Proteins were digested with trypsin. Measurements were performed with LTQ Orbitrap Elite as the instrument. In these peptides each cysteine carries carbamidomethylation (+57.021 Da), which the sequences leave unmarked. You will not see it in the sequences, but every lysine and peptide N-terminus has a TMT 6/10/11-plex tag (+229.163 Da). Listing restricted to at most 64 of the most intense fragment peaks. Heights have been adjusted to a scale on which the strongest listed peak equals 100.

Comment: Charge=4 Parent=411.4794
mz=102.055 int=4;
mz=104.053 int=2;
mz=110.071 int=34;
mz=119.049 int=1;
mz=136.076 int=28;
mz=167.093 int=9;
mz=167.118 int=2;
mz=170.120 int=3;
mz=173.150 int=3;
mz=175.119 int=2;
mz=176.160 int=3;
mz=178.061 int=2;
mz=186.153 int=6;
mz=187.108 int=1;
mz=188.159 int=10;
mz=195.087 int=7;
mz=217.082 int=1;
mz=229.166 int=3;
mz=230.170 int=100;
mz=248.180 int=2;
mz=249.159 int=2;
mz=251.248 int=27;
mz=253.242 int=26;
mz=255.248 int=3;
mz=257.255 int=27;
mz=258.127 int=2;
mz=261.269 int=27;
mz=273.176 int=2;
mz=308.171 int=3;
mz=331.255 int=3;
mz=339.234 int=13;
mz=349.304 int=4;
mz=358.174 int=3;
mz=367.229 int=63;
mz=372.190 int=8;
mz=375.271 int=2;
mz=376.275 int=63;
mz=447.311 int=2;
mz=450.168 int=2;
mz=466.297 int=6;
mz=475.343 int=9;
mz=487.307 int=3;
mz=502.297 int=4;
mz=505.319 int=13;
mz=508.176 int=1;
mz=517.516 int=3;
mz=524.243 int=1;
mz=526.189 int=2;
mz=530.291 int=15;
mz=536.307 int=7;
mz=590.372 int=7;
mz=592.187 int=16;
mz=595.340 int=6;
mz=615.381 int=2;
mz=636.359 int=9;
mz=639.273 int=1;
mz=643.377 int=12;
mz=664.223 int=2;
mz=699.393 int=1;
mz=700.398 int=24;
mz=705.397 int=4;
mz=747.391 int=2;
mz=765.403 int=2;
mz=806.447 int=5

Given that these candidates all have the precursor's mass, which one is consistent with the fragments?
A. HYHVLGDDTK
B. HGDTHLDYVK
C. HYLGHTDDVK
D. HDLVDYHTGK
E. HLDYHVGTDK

The peptide is HYLGHTDDVK (C).

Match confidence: very strong
Fragment annotation: {"y1": 376.275, "y2": 475.343, "y3": 590.372, "y4": 705.397, "y5": 806.447, "b1": 367.229, "b2": 530.291, "b3": 643.377, "b4": 700.398, "a1": 339.234, "a2": 502.297, "a3": 615.381, "int(GH-CO)": 167.093, "int(GH)": 195.087, "int(TD)": 217.082, "int(LGH)": 308.171, "H immonium": 110.071, "Y immonium": 136.076, "whole tag": 230.170}